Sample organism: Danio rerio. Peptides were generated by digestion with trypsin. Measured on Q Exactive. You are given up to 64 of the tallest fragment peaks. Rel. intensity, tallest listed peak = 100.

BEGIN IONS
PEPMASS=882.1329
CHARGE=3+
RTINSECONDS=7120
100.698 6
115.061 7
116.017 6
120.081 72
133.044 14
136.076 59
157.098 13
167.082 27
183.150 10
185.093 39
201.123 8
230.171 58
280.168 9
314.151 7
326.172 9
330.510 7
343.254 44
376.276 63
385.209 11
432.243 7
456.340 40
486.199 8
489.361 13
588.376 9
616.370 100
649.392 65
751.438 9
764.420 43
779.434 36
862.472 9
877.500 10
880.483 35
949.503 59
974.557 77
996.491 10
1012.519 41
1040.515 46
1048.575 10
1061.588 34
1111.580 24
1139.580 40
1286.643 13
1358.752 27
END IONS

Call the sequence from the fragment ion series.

Precursor (3+) at m/z 882.1329: neutral mass 2643.377 Da.

y ladder (C-terminus first), start = water + proton (19.018):
y1 376.276: +357.258 = K(+229.16)
y2 489.361: +113.085 = L/I
y3 649.392: +160.031 = C(+57.02)
y4 764.420: +115.028 = D
y5 877.500: +113.080 = L/I
y6 974.557: +97.057 = P
y7 1061.588: +87.031 = S
y(n) 1358.752: +297.164 = a gap, not read here
What is left from the last y ion to MH+: 1285.63 = a gap, not read here

The b ladder begins at 1.007 (a proton) and is read from the N-terminus:
b1 343.254: +342.247 = L/I with the terminal +229.16
b2 456.340: +113.086 = L/I
b3 616.370: +160.030 = C(+57.02)
b4 779.434: +163.064 = Y
b5 880.483: +101.049 = T
b6 1040.515: +160.032 = C(+57.02)
b7 1139.580: +99.065 = V
b8 1286.643: +147.063 = F

Together the steps give (+229.16)-LLC(+57.02)YTC(+57.02)VF<297.164>SPLDC(+57.02)LK(+229.16), with each open stretch written as its mass. L stands for leucine or isoleucine, which have the same mass.

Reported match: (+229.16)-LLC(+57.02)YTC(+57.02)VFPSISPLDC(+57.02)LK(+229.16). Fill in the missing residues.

PSI accounts for the 297.164 gap (calc. 297.169).
Whole peptide: calculated 2643.388 Da, measured 2643.377.

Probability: 99%
Fragment ions:
120.08  imm. F
133.04  imm. C(cam)
136.08  imm. Y
157.10  int. PS-28
167.08  int. PS-18
185.09  int. PS
201.12  int. SI
230.17  intact tag
326.17  int. PLD
343.25  b1
376.28  y1
385.21  int. PSIS
456.34  b2
486.20  int. PLDC(+57.02)
489.36  y2
588.38  a3
616.37  b3
649.39  y3
751.44  a4
764.42  y4
779.43  b4
862.47  b5-18
877.50  y5
880.48  b5
974.56  y6
1012.52  a6
1040.52  b6
1061.59  y7
1111.58  a7
1139.58  b7
1286.64  b8
1358.75  y10